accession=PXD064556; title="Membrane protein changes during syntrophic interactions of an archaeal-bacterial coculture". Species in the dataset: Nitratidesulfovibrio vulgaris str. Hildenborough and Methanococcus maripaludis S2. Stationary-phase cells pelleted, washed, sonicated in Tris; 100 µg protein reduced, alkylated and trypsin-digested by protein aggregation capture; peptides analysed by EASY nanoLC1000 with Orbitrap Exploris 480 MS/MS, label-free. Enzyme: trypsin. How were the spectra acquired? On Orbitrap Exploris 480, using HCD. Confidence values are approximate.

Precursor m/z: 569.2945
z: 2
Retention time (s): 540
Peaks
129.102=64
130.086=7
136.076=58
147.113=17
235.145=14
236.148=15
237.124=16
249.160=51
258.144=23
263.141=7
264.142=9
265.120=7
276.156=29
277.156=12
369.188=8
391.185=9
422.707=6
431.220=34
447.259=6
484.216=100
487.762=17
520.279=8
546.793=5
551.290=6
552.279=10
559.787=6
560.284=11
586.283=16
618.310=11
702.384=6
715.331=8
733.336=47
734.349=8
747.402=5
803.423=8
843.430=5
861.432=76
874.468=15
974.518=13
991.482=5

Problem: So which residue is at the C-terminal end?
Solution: It is lysine (K).

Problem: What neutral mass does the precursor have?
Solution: Taking the proton mass 1.00728 off the m/z and then multiplying by 2 gives 1136.574 Da.

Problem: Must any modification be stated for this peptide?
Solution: No, none to report.

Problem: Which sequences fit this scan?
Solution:
#1 YLKDQVDEK - 99%

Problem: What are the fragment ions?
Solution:
y1-H2O 129.102
y1-NH3 130.086
imm Y 136.076
y1 147.113
a2 249.160
y2-H2O 258.144
y2 276.156
b2 277.156
y3 391.185
y7²⁺ 431.220
y8²⁺ 487.762
b4 520.279
prec-H2O²⁺ 560.284
y5 618.310
y6-H2O 715.331
y6 733.336
b6 747.402
y7-H2O 843.430
y7 861.432
y8 974.518
b8 991.482

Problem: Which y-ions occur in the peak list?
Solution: y1, y2, y3, y5, y6, y7 and y8.

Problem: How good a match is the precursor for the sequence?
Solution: The deviation from the calculated m/z of 569.2930 is +2.7 ppm.

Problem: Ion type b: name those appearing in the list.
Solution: b2, b4, b6 and b8.